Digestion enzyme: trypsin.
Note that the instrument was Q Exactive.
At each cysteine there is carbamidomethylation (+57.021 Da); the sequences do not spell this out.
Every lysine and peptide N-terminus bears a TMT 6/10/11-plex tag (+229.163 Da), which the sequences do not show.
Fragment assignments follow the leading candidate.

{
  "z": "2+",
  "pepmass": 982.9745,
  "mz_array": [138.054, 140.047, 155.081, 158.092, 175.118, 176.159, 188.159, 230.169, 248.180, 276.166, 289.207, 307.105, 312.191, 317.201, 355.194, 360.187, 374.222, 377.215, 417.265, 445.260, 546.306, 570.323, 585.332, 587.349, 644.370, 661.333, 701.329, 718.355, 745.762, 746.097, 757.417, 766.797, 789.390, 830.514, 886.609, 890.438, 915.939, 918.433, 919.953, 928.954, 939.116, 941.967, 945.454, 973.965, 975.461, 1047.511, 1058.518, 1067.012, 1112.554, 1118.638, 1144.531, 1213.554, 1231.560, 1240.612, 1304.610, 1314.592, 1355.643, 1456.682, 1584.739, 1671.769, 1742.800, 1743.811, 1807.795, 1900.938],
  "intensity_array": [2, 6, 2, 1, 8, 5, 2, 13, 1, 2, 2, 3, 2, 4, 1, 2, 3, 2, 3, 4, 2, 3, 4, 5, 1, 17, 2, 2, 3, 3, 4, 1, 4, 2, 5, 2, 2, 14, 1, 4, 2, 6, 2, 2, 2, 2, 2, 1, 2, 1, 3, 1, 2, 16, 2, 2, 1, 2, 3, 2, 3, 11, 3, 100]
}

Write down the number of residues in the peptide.
Peptide length = 17 residues.

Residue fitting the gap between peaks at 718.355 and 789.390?
Peak-to-peak difference 71.035; matches alanine (A), residue mass 71.037.

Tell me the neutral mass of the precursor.
The neutral mass is 1963.934 Da, from (m/z − 1.00728) × 2.

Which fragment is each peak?
y1 +R	175.118
y2 +T	276.166
y3 +T	377.215
y5 +PL	587.349
y9	1047.511
y12 +GAE	1304.610
b1 +S	317.201
b2 +G	374.222
b3 +A	445.260
b4 +T	546.306
b5 +D	661.333
b6 +G	718.355
b7 +A	789.390
b8 +E	918.433
b10 +PE	1144.531
b11 +S	1231.560
y1-NH3	158.092
y3-NH3	360.187
y5-NH3	570.323
y7-CH4SO	757.417
y10-CH4SO	1112.554
y12-CH4SO	1240.612
y13-CH4SO	1355.643
y14-CH4SO	1456.682
y16-CH4SO	1584.739
b11-H2O	1213.554
b12-CH4SO	1314.592
b15-H2O	1671.769
a1	289.207
a3	417.265
a8	890.438
precursor-H2O²⁺	973.965
int. PLT	312.191
cleaved tag	230.169

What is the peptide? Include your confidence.
SGATDGAEPESM(ox)PLTTR
ID confidence: secure, 99%

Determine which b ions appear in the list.
b1, b2, b3, b4, b5, b6, b7, b8, b10 and b11.

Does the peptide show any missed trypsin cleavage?
Zero.